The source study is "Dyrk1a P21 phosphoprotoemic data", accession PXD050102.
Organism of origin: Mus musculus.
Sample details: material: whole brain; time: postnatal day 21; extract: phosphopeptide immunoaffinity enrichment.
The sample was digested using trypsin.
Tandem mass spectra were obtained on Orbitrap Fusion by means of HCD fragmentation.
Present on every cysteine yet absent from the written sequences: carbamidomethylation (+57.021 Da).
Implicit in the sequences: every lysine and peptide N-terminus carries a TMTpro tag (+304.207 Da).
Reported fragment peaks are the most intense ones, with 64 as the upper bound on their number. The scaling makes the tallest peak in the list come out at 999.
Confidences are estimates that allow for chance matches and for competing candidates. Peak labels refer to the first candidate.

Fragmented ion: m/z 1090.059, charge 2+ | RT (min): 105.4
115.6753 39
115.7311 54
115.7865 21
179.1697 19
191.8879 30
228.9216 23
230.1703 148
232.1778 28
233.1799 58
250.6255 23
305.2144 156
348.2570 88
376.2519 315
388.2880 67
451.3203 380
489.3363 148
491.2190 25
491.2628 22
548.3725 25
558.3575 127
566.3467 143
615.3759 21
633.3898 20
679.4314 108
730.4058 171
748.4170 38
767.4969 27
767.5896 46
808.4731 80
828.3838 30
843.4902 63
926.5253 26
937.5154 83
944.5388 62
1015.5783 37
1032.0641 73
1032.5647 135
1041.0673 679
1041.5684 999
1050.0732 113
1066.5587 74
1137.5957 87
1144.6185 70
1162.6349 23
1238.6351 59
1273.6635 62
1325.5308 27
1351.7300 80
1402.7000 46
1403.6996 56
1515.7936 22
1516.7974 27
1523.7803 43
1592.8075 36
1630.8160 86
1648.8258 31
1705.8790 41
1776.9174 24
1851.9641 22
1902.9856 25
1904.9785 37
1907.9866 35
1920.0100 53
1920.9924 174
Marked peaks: 1041.57 = precursor-H3PO4++ 13C; 1041.07 = precursor-H3PO4++; 451.32 = y1; 376.25 = b1; 730.41 = b5-H3PO4; 305.21 = tag ion; 489.34 = b2; 566.35 = y2; 558.36 = b3-H3PO4; 679.43 = y3; 348.26 = a1; 1137.60 = y7; 1630.82 = b13-H3PO4; 937.52 = y5; 1351.73 = y9; 808.47 = y4; 1066.56 = y6; 1144.62 = b9-H3PO4; 843.49 = b6-H3PO4; 1273.66 = b10-H3PO4; 944.54 = b7-H3PO4; 1238.64 = y8; 1403.70 = b11-H3PO4 13C; 1402.70 = b11-H3PO4; 1523.78 = y11; 1705.88 = y13-H3PO4; 1015.58 = b8-H3PO4; 1592.81 = y12-H3PO4; 828.38 = b5; 1516.80 = b12-H3PO4 13C; 1515.79 = b12-H3PO4; 615.38 = b4-H3PO4
Putative IDs:
- AIS[+79.9663]GDLTAEEELDK (high)
PTMs: phosphorylation on S3
Molecular formula: C78[13C]14H154N17[15N]4O36P
Theoretical neutral mass: 2178.0954 Da
Bonds covered: 12 of 13
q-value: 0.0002
Protein: Voltage-dependent L-type calcium channel subunit alpha-1C (Cacna1c, Q01815)
Protein's organism: Mus musculus
Residues whose order the peaks leave open: G4-D5